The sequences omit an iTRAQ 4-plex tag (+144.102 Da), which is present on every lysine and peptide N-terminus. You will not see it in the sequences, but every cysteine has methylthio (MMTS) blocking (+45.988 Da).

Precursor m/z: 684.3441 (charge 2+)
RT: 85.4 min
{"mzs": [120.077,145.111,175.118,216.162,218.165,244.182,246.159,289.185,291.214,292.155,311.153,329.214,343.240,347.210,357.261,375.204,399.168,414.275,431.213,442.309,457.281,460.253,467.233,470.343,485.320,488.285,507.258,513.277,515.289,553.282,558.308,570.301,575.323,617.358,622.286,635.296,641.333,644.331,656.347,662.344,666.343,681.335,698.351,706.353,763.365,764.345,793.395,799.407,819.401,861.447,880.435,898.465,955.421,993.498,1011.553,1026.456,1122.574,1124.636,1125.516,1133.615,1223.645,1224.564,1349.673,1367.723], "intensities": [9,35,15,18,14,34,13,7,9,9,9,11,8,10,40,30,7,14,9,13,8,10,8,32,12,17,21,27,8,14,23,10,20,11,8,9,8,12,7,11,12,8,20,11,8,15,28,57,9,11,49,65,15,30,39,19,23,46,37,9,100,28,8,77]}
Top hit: TEISSMPGVFR
ID confidence: 0.99
Runners-up: none in contention
Monoisotopic mass: 1366.7037 Da | Precursor mass error: -21.9 ppm | Intensity explained: 30% | Backbone bonds with an ion: 7 of 10 | Measured neutral mass: 1366.674 Da
Identified fragments:
| m/z | ion |
|---|---|
| 175.12 | y1 |
| 880.44 | y8 |
| 1122.57 | y10 |
| 246.16 | b1 |
| 375.20 | b2 |
| 488.29 | b3 |
| 575.32 | b4 |
| 662.34 | b5 |
| 793.40 | b6 |
| 558.31 | y5-NH3 |
| 553.28 | y10-NH3 2+ |
| 644.33 | b5-H2O |
| 218.17 | a1 |
| 347.21 | a2 |
| 1367.72 | prec |
| 145.11 | whole tag |

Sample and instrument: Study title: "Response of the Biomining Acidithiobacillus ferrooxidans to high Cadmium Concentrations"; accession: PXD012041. Origin (species): Acidithiobacillus ferrooxidans ATCC 53993. Conditions of this sample: strain: ATCC 53993; material: cells; itraq mix: control (114), adapted to 100 mM CdSO4 (115), 60 min shock in 75 mM CdSO4 (116). Enzymatic digestion was performed using trypsin. Run on TripleTOF 5600.